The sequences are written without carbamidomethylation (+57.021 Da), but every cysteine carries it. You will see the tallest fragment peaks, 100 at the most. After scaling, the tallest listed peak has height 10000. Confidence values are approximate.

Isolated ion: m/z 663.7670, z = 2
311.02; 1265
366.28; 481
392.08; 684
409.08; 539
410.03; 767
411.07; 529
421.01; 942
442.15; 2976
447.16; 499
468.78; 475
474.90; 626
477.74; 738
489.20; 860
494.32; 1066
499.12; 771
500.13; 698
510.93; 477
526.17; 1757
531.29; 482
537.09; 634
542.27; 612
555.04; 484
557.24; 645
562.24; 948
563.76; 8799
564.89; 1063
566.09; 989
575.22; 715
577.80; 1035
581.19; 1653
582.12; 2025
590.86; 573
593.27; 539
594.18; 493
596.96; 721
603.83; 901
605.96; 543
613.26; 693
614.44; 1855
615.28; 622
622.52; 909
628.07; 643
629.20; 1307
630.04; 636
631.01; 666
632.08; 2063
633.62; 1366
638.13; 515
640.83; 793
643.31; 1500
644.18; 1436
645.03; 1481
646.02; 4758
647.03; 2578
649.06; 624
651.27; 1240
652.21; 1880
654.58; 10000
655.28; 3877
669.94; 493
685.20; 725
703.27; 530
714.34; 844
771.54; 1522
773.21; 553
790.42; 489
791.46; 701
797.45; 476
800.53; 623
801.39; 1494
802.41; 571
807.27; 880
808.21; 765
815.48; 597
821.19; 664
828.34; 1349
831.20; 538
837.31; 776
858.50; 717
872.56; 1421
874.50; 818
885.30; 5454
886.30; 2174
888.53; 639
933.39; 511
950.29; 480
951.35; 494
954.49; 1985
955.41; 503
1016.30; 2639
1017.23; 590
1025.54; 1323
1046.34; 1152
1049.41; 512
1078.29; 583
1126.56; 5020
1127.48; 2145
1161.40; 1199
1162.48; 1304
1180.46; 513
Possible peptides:
1. AAPAMGGGGMGGMDF [secure]
Molecular formula: C54H83N15O18S3; Error: -0.6 ppm; Explained intensity: 29%; Order not shown by the fragments: A1-A4, G9-M10, G11-M13
Explained peaks: 311.02 = b4; 442.15 = b5; 499.12 = b6; 526.17 = y5; 613.26 = b8; 652.21 = b9-H2O; 654.58 = prec-H2O++; 714.34 = y7; 801.39 = b10; 802.41 = b10 13C; 828.34 = y9; 885.30 = y10; 886.30 = y10 13C; 1016.30 = y11; 1017.23 = y11 13C; 1046.34 = b13; 1161.40 = b14

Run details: Digestion protease: trypsin. Fragmentation: CID. Fragment tolerance: 0.5 m/z.